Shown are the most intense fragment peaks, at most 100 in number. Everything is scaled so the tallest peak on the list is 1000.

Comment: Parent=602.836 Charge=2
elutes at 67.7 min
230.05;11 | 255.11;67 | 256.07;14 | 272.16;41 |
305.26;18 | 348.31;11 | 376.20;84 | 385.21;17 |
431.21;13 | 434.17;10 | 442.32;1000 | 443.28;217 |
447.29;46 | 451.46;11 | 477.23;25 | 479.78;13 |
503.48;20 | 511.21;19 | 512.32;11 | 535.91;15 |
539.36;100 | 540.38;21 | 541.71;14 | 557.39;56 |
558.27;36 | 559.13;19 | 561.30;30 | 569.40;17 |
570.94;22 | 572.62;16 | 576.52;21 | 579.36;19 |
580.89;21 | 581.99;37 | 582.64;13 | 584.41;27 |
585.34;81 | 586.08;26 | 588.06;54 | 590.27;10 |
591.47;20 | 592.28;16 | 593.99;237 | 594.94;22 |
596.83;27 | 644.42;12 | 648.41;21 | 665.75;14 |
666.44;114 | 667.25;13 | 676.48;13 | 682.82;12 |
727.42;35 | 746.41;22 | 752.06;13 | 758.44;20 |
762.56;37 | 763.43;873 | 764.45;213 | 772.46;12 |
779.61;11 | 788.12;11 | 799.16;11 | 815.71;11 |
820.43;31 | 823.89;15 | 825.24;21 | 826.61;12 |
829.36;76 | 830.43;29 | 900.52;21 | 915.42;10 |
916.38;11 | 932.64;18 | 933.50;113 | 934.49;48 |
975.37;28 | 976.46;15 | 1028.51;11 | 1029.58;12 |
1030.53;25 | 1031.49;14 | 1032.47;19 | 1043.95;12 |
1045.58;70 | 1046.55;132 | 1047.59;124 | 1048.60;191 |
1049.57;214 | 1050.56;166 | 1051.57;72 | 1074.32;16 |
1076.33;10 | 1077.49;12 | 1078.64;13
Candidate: [TMTpro]-AANSN[Deamidated]GLPR (near certain)
Intensity explained: 58%
Backbone bonds with an ion: 8 of 8
Protein match: SH3 domain-binding protein 4 (SH3BP4, Q9P0V3)
Observed mass: 1203.657 Da
Order taken from the database: none
Peak identities:
255.11	y_2-NH3
272.16	y_2
376.20	b_1
442.32	y_4
443.28	y_4 isotope
447.29	b_2
557.39	y_5
561.30	b_3
593.99	prec-H2O++
648.41	b_4
746.41	b_5-NH3
758.44	y_7
763.43	b_5
764.45	b_5 isotope
820.43	b_6
829.36	y_8
830.43	y_8 isotope
933.50	b_7
934.49	b_7 isotope
1030.53	b_8
1031.49	b_8 isotope

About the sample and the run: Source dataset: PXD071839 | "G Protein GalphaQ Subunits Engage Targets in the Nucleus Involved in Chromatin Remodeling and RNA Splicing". The material is from Homo sapiens. Sample conditions: strain: HEK293A; material: cells; extract: streptavidin pulldown of biotinylated proteins; multiplexed conditions: Galphaq(Q209L)-TurboID, Galphaq(wild type)-TurboID, TurboID-CaaX control. The enzyme used for digestion was trypsin. MS2 spectra: CID, acquired on Orbitrap Fusion. Fragment masses are of low resolution, good to about 0.5 m/z.